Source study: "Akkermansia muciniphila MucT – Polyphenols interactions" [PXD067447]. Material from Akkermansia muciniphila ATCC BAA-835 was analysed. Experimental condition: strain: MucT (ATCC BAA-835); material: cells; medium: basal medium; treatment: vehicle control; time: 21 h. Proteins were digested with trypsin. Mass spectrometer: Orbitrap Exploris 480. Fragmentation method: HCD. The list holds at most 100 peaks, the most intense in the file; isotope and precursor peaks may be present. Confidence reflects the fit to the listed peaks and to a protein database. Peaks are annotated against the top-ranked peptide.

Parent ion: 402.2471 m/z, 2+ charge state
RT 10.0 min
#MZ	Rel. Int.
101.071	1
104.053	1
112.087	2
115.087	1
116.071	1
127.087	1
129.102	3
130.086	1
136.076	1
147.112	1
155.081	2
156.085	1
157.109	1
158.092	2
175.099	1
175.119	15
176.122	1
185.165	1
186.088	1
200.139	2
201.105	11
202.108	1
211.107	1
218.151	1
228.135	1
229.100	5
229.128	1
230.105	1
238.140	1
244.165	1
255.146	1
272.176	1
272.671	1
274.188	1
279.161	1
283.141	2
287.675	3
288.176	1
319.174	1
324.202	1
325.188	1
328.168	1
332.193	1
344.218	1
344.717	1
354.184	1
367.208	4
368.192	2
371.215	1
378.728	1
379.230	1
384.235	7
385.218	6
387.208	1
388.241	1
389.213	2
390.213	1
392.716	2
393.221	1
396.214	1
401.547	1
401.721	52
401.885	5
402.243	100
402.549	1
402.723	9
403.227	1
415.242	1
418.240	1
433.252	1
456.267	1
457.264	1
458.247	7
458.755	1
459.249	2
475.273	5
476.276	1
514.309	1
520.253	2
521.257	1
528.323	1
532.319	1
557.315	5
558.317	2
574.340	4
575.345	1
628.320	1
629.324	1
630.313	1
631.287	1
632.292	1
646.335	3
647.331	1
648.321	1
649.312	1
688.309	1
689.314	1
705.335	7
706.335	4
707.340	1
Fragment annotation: 112.087 is immonium R-17; 157.109 is y1-18; 158.092 is y1-17; 175.119 is y1; 176.122 is y1+i; 371.215 is y3-17; 388.241 is y3; 402.243 is parent(2+)
Top hit: KVSTRGR
Certainty: medium, 70%